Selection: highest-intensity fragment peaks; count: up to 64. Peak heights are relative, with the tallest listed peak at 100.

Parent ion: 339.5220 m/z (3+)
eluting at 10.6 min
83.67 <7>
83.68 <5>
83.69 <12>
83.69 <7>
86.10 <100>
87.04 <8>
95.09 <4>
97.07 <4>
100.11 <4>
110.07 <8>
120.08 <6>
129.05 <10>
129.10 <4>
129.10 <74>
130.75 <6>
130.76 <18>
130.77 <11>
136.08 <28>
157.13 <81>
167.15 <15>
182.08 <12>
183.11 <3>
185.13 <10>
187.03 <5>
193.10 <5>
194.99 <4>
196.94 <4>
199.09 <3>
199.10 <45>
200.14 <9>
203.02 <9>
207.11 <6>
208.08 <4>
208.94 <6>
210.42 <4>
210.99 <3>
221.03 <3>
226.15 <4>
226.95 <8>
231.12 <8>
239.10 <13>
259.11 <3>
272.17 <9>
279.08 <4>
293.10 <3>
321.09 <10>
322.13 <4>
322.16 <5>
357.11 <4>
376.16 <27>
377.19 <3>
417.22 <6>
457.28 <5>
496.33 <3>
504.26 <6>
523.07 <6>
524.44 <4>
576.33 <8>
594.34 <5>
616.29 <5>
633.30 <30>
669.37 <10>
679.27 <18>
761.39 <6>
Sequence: AIAKEKHGY - confident, 99%
Modified residues: none
Chemical formula: C46H73N13O13
Monoisotopic mass: 1015.5451 Da
Precursor error: -0.9 ppm
Matched intensity: 44%
Bond coverage: 7 of 8
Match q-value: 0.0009
Measured neutral mass: 1015.544 Da
Order not fixed by the main ion series: A1-I2
Peak assignments: 86.10 = immonium L/I, 110.07 = immonium H, 136.08 = immonium Y, 157.13 = a2, 182.08 = y1, 185.13 = b2, 200.14 = int AK, 239.10 = y2, 376.16 = y3, 457.28 = int AKEK, 504.26 = y4, 633.30 = y5, 761.39 = y6

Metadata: Source organism: Homo sapiens. The sample: material: leukemic blasts; clinical group: acute myeloid leukemia; extract: MHC class I peptides. Was there a digestion step? No, the peptides were measured without protease treatment. Acquisition instrument: Q Exactive HF.